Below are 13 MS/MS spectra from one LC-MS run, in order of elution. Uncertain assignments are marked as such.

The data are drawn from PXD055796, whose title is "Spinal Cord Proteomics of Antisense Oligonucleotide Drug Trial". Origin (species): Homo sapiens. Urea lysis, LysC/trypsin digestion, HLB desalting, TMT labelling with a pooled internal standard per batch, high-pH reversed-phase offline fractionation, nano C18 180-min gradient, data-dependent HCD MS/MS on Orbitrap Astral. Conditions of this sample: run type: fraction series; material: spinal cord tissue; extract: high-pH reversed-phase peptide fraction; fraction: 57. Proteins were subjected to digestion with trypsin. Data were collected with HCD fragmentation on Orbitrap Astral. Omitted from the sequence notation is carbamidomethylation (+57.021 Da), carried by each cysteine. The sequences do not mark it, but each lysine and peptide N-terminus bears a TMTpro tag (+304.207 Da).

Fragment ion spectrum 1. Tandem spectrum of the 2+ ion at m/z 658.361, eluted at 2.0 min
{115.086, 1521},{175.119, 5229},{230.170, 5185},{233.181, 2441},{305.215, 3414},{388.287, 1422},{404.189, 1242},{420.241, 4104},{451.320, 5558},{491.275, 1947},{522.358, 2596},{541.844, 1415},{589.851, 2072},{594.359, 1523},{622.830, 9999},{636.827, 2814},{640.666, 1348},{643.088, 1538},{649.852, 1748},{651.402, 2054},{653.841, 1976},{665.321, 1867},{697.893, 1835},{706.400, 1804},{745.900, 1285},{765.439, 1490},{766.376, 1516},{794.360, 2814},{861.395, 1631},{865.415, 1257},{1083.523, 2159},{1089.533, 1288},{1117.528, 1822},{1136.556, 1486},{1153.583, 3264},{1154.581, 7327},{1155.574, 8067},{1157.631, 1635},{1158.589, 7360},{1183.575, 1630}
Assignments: 305.215 (cleaved tag); 451.320 (y1); 491.275 (b2); 522.358 (y2); 649.852 (p-NH3^2); 766.376 (a5); 794.360 (b5); 865.415 (b6)
Peptide call: GEGDMAK 40%

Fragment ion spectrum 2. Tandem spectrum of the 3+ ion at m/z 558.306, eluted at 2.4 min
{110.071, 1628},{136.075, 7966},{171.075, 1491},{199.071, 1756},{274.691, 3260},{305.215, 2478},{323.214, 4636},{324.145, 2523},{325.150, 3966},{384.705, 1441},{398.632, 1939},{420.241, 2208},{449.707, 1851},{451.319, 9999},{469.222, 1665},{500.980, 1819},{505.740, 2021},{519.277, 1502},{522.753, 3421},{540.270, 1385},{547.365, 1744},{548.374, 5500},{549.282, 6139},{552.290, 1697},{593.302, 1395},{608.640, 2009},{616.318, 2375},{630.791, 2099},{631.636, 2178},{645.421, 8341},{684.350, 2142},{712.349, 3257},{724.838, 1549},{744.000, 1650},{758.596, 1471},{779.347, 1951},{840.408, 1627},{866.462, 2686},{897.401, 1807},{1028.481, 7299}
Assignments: 136.075 (Imm-Y); 274.691 (y2^2); 305.215 (cleaved tag); 323.214 (y3^2); 420.241 (b1); 451.319 (y1); 548.374 (y2); 549.282 (b2); 645.421 (y3); 684.350 (a3); 712.349 (b3); 840.408 (b4); 1028.481 (b6)
Peptide call: DEYQTSPPK 99%
Modified residues: only the fixed ones
Formula: C62[13C]14H119N13[15N]4O24
Monoisotopic mass: 1671.8965 Da
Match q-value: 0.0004
Protein match: Microtubule-actin cross-linking factor 1, isoforms 1/2/3/4/5 (MACF1, Q9UPN3)

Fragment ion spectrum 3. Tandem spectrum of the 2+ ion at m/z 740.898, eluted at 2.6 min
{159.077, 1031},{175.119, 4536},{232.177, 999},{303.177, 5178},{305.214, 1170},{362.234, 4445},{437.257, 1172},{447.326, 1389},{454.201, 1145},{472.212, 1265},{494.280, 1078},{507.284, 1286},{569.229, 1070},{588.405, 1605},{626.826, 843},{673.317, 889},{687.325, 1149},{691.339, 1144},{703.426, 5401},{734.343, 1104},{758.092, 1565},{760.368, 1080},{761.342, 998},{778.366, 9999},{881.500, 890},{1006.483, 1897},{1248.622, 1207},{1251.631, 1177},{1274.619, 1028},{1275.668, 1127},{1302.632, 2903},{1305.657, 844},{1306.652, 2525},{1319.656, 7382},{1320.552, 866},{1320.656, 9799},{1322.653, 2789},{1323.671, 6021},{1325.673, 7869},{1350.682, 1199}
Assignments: 175.119 (y1); 303.177 (y2); 305.214 (cleaved tag); 362.234 (b1); 447.326 (a2); 472.212 (y4-NH3); 588.405 (b3); 673.317 (y6-H2O); 691.339 (y6); 703.426 (b4); 760.368 (y7-H2O); 761.342 (y7-NH3); 778.366 (y7); 1006.483 (y9)
Peptide call: GIIDSTTGEQR 99%
Modified residues: only the fixed ones
Formula: C55[13C]7H106N16[15N]2O23
Monoisotopic mass: 1479.7854 Da
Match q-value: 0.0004
Protein match: Plasma membrane calcium-transporting ATPase 3 (ATP2B3, Q16720)

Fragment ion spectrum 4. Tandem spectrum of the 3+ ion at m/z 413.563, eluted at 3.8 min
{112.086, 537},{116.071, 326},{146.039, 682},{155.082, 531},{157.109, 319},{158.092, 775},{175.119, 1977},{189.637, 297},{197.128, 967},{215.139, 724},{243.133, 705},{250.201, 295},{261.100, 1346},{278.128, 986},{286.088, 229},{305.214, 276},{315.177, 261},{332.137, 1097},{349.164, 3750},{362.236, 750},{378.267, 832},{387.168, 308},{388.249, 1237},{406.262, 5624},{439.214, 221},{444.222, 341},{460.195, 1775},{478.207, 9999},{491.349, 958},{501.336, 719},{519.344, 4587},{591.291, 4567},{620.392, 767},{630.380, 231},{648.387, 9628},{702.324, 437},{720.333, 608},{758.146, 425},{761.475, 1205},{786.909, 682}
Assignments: nothing assigned
Peptide call: no confident match

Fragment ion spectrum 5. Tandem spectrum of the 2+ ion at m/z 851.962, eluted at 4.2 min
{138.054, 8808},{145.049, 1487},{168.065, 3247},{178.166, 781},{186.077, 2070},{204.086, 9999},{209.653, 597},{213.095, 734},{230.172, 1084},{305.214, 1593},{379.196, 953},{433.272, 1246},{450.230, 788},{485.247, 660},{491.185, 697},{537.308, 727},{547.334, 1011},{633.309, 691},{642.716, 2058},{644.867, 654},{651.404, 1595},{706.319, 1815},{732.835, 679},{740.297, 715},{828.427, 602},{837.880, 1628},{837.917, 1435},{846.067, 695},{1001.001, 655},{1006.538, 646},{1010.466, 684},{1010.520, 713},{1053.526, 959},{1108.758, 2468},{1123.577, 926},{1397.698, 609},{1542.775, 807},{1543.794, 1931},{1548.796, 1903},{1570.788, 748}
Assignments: 305.214 (cleaved tag); 537.308 (b2); 651.404 (y3); 1123.577 (b8)
Peptide call: TMESGLEAEK 90%
Modified residues: only the fixed ones
Formula: C60[13C]14H125N13[15N]4O25S
Monoisotopic mass: 1701.9104 Da
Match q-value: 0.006
Protein match: Ras association domain-containing protein 8 (RASSF8, Q8NHQ8)

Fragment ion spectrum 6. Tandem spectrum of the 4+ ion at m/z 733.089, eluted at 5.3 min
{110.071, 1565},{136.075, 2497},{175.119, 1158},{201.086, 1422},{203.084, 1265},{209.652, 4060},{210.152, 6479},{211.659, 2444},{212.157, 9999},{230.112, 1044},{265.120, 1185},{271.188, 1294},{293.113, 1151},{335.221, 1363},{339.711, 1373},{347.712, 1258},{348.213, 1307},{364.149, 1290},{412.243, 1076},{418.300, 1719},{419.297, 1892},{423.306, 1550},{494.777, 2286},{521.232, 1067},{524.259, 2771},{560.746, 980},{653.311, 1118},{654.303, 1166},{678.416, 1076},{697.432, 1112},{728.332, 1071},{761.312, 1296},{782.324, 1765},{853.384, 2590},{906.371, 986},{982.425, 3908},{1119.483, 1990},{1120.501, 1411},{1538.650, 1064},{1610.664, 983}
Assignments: nothing assigned
Peptide call: unidentified

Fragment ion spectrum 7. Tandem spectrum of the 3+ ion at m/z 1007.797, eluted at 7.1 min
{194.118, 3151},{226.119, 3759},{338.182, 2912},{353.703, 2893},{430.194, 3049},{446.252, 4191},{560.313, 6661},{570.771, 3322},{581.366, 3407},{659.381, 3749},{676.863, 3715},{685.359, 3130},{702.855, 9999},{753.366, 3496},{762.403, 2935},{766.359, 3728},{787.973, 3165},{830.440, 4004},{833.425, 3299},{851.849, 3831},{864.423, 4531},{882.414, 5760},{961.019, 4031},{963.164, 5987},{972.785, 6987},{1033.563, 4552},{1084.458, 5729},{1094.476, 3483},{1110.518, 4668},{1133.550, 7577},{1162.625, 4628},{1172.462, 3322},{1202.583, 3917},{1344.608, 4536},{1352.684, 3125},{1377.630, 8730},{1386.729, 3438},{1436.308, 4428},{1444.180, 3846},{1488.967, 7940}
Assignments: nothing assigned
Peptide call: unidentified

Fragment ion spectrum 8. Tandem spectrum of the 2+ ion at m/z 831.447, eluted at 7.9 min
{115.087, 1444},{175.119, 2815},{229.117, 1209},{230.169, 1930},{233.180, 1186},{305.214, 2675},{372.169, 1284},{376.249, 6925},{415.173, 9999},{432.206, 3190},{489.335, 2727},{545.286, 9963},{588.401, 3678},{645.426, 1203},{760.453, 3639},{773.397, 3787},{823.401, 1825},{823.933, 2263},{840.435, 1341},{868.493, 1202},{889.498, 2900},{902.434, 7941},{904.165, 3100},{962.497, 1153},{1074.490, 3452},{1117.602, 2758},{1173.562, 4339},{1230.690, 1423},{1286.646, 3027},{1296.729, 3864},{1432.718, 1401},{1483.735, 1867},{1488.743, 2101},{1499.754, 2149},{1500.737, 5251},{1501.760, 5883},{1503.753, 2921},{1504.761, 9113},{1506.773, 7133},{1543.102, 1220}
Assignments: 175.119 (y1); 229.117 (int. EV); 305.214 (cleaved tag); 376.249 (b1); 415.173 (y3-NH3); 432.206 (y3); 489.335 (b2); 545.286 (y4); 588.401 (b3); 645.426 (b4); 760.453 (b5); 773.397 (y6); 889.498 (b6); 902.434 (y7); 1074.490 (y9); 1117.602 (b8); 1173.562 (y10); 1230.690 (b9); 1286.646 (y11)
Peptide call: ALVGDEVELPCR 99%
Modified residues: only the fixed ones
Formula: C65[13C]7H121N17[15N]2O23S
Monoisotopic mass: 1660.8779 Da
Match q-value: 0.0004
Protein match: Myelin-oligodendrocyte glycoprotein (MOG, Q16653)

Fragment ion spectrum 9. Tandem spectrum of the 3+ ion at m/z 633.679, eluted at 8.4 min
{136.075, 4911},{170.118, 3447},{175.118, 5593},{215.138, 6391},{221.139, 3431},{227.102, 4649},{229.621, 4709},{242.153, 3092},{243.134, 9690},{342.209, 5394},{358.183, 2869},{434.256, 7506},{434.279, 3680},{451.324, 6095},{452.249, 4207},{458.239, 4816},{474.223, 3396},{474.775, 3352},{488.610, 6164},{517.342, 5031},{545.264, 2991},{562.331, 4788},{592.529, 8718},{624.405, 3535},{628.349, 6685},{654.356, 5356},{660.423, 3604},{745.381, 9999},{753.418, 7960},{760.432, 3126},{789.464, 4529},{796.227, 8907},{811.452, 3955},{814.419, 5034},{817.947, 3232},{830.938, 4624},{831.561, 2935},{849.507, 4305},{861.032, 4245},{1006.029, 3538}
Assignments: nothing assigned
Peptide call: no peptide assigned

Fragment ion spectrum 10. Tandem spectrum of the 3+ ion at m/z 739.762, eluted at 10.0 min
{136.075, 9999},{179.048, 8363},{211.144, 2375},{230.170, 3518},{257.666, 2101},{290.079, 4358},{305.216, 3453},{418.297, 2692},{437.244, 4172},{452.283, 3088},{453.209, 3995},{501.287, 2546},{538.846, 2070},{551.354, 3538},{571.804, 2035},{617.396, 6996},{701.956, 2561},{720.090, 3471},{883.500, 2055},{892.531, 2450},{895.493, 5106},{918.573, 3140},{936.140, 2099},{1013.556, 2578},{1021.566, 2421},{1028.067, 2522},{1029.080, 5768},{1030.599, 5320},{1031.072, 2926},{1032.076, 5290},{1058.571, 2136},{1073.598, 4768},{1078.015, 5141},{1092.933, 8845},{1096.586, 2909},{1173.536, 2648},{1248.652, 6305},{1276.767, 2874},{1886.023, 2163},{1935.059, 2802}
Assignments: 305.216 (cleaved tag); 452.283 (b1); 551.354 (b2); 571.804 (b7^2); 883.500 (y13^2)
Peptide call: FVTSCSRPPLLGFK 60%

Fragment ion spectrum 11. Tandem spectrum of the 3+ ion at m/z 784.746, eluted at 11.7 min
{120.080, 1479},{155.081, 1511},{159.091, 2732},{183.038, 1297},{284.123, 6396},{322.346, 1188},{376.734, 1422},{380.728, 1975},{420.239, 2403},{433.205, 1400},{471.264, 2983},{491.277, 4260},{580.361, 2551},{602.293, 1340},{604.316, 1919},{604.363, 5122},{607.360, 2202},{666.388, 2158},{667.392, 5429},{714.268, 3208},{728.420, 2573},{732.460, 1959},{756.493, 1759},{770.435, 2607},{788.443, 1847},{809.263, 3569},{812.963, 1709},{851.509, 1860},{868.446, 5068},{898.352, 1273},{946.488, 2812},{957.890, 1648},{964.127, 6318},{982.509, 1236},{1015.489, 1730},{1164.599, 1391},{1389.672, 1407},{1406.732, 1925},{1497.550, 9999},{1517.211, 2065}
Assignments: 159.091 (Imm-W); 284.123 (int. PGE); 420.239 (b1); 491.277 (b2); 580.361 (y2); 604.363 (b3); 667.392 (y3); 714.268 (int. PGEWED); 770.435 (b5-H2O); 788.443 (b5); 851.509 (y5)
Peptide call: DALPSPGEWEDLASEK 90%
Modified residues: only the fixed ones
Formula: C92[13C]14H164N20[15N]4O35
Monoisotopic mass: 2351.2142 Da
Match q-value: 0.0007
Protein match: Isoform 2 of Nuclear receptor coactivator 7 (NCOA7, Q8NI08-2)

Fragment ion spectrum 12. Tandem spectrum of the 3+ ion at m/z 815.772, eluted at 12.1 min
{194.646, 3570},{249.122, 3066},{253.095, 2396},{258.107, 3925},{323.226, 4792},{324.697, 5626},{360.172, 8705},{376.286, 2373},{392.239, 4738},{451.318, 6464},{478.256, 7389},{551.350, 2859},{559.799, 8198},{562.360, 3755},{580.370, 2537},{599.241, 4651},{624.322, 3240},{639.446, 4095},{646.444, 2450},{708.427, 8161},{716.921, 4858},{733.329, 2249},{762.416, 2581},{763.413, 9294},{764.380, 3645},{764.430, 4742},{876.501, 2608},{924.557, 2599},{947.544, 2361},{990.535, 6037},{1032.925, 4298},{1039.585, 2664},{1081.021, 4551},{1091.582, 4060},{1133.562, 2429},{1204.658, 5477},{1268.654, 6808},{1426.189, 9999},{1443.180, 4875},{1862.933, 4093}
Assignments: 451.318 (y1); 562.360 (y2-H2O); 580.370 (y2); 708.427 (y3); 763.413 (b4); 876.501 (b5); 990.535 (b6)
Peptide call: ELTDLNQEFETLQEK 90%
Modified residues: only the fixed ones
Formula: C95[13C]14H175N21[15N]4O37
Monoisotopic mass: 2444.2932 Da
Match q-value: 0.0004
Protein match: Laminin subunit alpha-3 (LAMA3, Q16787)

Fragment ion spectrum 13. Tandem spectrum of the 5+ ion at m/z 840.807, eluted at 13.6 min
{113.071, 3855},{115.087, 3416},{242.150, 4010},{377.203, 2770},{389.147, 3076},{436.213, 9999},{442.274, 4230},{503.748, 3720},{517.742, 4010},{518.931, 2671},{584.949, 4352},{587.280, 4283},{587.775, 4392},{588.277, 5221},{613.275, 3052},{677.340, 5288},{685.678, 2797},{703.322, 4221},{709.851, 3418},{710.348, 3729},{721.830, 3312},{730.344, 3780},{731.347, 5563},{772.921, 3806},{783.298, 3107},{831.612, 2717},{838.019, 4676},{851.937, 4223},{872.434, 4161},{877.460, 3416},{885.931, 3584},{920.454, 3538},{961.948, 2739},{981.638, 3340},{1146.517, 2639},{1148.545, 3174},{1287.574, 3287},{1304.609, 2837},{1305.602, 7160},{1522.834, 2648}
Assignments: nothing assigned
Peptide call: no confident match